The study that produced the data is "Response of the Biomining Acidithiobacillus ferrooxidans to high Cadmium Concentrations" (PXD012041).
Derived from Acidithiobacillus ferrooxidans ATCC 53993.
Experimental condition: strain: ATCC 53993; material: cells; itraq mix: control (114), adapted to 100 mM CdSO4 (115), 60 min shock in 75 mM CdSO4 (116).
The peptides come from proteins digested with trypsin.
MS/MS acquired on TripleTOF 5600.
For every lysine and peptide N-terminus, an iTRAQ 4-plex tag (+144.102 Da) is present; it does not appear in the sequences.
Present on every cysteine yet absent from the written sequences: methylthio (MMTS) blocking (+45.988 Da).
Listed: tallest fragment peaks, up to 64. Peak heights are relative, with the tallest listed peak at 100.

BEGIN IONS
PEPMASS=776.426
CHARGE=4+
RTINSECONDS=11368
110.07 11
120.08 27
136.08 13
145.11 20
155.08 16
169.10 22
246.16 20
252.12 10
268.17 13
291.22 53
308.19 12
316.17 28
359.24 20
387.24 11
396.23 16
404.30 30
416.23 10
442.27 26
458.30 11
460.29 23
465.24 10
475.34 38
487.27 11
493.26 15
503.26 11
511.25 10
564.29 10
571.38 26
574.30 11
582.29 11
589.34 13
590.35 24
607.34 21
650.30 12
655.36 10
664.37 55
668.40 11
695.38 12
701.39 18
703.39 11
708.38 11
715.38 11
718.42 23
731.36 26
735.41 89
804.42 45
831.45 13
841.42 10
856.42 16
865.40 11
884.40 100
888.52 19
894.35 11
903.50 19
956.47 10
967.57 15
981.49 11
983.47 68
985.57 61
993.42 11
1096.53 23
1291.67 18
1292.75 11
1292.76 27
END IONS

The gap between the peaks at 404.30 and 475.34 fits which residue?
The spacing comes out at 71.04. That corresponds to alanine (A), residue mass 71.04.

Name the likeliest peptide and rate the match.
TLTFGACVIATGAPAFVPPIPGIQDALK
Estimated confidence: near certain, 99%
Alternative assignments: -

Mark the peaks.
b7 884.40; b6 735.41; b8 983.47; y8 985.57; b5 664.37; y1 291.22; y3 475.34; y2 404.30; internal-PAF 316.17; y11 1292.76; b3-H2O 442.27; y4 590.35; b3 460.29; y5 718.42; internal-AP 169.10; b4 607.34; b1 246.16; b2 359.24; y7 888.52; y5-NH3 701.39; a7 856.42; internal-PG 155.08; y8-H2O 967.57; b4-H2O 589.34; internal-IPG 268.17; internal-PPI 308.19; y3-NH3 458.30

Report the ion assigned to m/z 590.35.
m/z 590.35 is y4: the last 4 residues (DALK), charge 1+.